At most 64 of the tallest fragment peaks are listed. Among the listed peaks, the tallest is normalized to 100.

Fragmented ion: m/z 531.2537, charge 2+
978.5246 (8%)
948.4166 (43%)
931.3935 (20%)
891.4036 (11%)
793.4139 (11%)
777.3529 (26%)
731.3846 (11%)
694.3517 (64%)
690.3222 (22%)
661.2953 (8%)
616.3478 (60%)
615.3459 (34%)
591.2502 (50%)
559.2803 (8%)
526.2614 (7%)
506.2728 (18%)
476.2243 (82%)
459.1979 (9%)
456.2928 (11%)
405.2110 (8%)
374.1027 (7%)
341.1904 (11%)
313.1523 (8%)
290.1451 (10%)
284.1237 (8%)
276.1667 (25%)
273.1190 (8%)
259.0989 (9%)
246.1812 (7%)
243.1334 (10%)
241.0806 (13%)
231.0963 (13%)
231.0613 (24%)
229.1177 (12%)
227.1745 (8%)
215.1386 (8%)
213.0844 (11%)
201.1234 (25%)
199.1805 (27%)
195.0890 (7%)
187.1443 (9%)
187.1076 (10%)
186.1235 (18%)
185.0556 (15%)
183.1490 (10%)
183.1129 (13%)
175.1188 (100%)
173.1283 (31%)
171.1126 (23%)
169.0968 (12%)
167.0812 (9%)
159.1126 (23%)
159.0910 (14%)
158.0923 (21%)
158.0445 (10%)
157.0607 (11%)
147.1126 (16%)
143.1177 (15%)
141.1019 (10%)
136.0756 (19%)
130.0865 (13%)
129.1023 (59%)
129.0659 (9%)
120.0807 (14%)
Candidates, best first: {"LGNSVDWDR": "confident, 99%"}
Calculated mass: 1060.4938 Da
Mass error: -0.9 ppm
Matched intensity: 36%
Backbone bonds with an ion: 8 of 8
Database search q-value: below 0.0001
Residues whose order the peaks leave open: none
Peaks accounted for: 143.1177 = a2, 158.0923 = y1-NH3, 159.0910 = imm W, 171.1126 = b2, 175.1188 = y1, 273.1190 = y2-NH3, 290.1451 = y2, 459.1979 = y3-NH3, 476.2243 = y3, 591.2502 = y4, 690.3222 = y5, 777.3529 = y6, 891.4036 = y7, 931.3935 = y8-NH3, 948.4166 = y8

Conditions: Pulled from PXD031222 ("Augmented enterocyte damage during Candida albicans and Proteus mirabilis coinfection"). Organisms in this study: Candida albicans and Proteus mirabilis HI4320. Sample details: strain: HI4320; medium: KBM cell culture medium; treatment: none (unconditioned medium); time: 5 h. The peptides result from digestion with trypsin. MS instrument: Q Exactive HF.